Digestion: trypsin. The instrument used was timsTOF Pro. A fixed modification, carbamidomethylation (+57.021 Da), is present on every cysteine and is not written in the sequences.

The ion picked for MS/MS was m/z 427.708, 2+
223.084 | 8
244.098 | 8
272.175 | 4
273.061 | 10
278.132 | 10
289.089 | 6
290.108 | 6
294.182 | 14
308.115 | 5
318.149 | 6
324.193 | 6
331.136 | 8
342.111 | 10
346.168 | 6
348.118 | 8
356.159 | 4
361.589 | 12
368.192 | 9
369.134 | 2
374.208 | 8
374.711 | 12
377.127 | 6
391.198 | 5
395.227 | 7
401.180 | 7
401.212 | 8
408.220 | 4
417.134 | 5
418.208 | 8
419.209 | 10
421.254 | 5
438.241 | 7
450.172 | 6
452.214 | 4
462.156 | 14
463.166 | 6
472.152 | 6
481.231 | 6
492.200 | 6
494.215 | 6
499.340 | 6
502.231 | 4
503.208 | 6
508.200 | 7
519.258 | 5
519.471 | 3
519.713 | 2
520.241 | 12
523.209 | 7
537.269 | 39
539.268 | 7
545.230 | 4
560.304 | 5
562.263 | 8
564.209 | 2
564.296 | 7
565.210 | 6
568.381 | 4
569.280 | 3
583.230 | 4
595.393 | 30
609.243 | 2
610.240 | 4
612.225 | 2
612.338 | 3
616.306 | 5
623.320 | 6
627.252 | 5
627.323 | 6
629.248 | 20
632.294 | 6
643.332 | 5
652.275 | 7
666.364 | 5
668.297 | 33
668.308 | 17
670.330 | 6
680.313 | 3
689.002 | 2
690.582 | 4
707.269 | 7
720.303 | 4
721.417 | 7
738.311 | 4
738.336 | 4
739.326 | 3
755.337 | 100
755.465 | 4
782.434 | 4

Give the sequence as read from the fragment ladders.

At charge 2+, a precursor m/z of 427.708 gives a neutral mass of 853.401 Da.

From a start of water plus a proton (19.018), the y ions read from the C-terminal end:
y2 294.182: +275.164 = a gap (could be F + K, in either order)
y3 408.220: +114.038 = N
y4 537.269: +129.049 = E
y5 668.308: +131.039 = M
y6 755.337: +87.029 = S
Remainder from the last y ion to MH+: 99.07 = V

What the steps support is VSMEN<275.164>; they leave the rest open.

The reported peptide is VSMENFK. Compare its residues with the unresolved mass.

Gap 275.164 -> FK (275.163)
Peptide mass: 853.400 Da (calculated).

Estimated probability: 99%
What each peak is:
y2 294.18
y3 408.22
y4 537.27
y5 668.31
y6 755.34
b3 318.15
y3-NH3 391.20
y4-H2O 519.26
y4-NH3 520.24
y6-NH3 738.31